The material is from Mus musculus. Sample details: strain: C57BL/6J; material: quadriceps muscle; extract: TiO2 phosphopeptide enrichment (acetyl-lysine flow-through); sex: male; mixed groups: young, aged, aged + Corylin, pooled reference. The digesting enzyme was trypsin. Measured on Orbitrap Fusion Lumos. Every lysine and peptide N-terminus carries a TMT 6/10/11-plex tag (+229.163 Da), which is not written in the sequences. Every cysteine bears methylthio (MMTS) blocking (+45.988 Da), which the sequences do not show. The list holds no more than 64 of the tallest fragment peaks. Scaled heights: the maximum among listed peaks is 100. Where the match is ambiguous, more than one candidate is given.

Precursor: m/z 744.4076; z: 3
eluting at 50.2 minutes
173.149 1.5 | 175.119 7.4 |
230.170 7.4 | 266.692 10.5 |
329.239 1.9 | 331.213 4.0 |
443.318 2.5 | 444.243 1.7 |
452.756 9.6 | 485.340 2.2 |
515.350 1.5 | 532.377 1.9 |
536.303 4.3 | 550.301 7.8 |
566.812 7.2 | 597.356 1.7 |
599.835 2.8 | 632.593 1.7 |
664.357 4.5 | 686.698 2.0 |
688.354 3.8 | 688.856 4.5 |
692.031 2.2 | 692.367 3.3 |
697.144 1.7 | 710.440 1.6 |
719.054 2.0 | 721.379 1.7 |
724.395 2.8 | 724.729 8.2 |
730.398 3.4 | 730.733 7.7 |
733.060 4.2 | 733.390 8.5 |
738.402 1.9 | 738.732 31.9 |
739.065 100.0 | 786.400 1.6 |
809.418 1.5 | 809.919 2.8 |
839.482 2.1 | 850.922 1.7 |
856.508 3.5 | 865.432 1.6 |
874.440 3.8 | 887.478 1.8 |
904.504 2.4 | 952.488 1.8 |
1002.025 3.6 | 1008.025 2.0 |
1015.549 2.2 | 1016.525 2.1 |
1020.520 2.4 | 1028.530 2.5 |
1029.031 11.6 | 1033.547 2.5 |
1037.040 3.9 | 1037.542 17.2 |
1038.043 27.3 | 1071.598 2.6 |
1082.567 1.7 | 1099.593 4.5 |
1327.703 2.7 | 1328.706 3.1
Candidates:
1) VRELENEVENEQ[Deamidated]KR - 0.98
Elemental formula: C88[13C]8H161N25[15N]2O33; Precursor mass error: +2.3 ppm; Share of listed intensity explained: 40%; Backbone bonds with an ion: 11 of 13; Organism: Mus musculus; Observed mass: 2230.201 Da; Order not shown by the fragments: L4-E5, N6-E7
Labelled peaks:
173.149 1.5 = unassigned | 175.119 7.4 = y1 |
230.170 7.4 = cleaved tag | 266.692 10.5 = y2(2+) |
329.239 1.9 = b1 | 331.213 4.0 = y3(2+) |
443.318 2.5 = unassigned | 444.243 1.7 = y5-NH3(2+) |
452.756 9.6 = y5(2+) | 485.340 2.2 = b2 |
515.350 1.5 = y2-NH3 | 532.377 1.9 = y2 |
536.303 4.3 = unassigned | 550.301 7.8 = b7(2+) |
566.812 7.2 = y7(2+) | 597.356 1.7 = b3-NH3 |
599.835 2.8 = b8(2+) | 632.593 1.7 = unassigned |
664.357 4.5 = b9(2+) | 686.698 2.0 = unassigned |
688.354 3.8 = y9(2+) | 688.856 4.5 = y9(2+) iso1 |
692.031 2.2 = unassigned | 692.367 3.3 = unassigned |
697.144 1.7 = unassigned | 710.440 1.6 = b4-NH3 |
719.054 2.0 = unassigned | 721.379 1.7 = b10(2+) |
724.395 2.8 = unassigned | 724.729 8.2 = unassigned |
730.398 3.4 = int. NEQ[Deamidated]K | 730.733 7.7 = unassigned |
733.060 4.2 = unassigned | 733.390 8.5 = unassigned |
738.402 1.9 = p-H2O(3+) | 738.732 31.9 = p-NH3(3+) |
739.065 100.0 = unassigned | 786.400 1.6 = unassigned |
809.418 1.5 = y11(2+) | 809.919 2.8 = y11(2+) iso1 |
839.482 2.1 = b5-NH3 | 850.922 1.7 = unassigned |
856.508 3.5 = b5 | 865.432 1.6 = y12-NH3(2+) |
874.440 3.8 = unassigned | 887.478 1.8 = y5-NH3 |
904.504 2.4 = y5 | 952.488 1.8 = unassigned |
1002.025 3.6 = unassigned | 1008.025 2.0 = unassigned |
1015.549 2.2 = unassigned | 1016.525 2.1 = y6-NH3 |
1020.520 2.4 = unassigned | 1028.530 2.5 = unassigned |
1029.031 11.6 = unassigned | 1033.547 2.5 = y6 |
1037.040 3.9 = unassigned | 1037.542 17.2 = unassigned |
1038.043 27.3 = unassigned | 1071.598 2.6 = a7 |
1082.567 1.7 = b7-NH3 | 1099.593 4.5 = b7 |
1327.703 2.7 = b9 | 1328.706 3.1 = b9 iso1